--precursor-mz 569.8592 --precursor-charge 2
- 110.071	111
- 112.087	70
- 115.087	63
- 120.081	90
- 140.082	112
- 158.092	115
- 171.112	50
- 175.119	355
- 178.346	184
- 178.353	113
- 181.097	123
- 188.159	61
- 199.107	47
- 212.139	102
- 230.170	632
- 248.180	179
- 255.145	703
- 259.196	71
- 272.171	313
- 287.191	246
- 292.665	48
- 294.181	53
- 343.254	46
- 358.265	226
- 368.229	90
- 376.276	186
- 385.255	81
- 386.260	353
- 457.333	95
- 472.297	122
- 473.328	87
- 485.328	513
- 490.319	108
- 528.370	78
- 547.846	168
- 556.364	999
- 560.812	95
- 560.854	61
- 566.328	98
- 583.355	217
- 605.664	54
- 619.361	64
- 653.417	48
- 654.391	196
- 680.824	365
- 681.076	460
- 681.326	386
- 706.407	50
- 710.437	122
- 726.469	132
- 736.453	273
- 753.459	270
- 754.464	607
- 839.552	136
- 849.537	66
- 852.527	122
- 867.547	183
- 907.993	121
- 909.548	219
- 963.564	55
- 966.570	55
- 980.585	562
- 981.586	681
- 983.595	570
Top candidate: [TMT6plex]-GVVAPTLPR (secure, 99%)
Elemental formula: C49[13C]4H92N13[15N]O13; Explained intensity: 57%; Cleavages seen: 8 of 8; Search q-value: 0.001; Source protein: ATP-dependent DNA helicase Q1 (RECQL, P46063); Position in protein: 531-539; Termini: one end was not made by the enzyme; Order taken from the database: none
Labelled peaks:
y1	175.119
y2	272.171
y3	385.255
y5	583.355
y6	654.391
y7	753.459
y8	852.527
b1	287.191
b2	386.260
b3	485.328
b4	556.364
b5	653.417
b6	754.464
b7	867.547
y1-17	158.092
y2-17	255.145
y3-17	368.229
y5-17	566.328
b6-18	736.453
b7-18	849.537
a1	259.196
a2	358.265
a3	457.333
a4	528.370
a6	726.469
a7	839.552
p-18^2	560.854
internal VA	171.112
internal PT-18	181.097
internal PT	199.107
R-17 immonium	112.087
whole tag	230.170

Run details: The study covers Homo sapiens and Mus musculus. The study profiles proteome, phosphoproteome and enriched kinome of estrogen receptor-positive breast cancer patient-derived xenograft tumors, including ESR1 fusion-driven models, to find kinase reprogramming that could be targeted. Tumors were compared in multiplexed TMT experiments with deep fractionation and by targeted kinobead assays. Experimental condition: material: patient-derived xenograft tumor; clinical group: ER-positive breast cancer; fraction: 05. For digestion, trypsin was used. How were the spectra acquired? On LTQ Orbitrap, using HCD.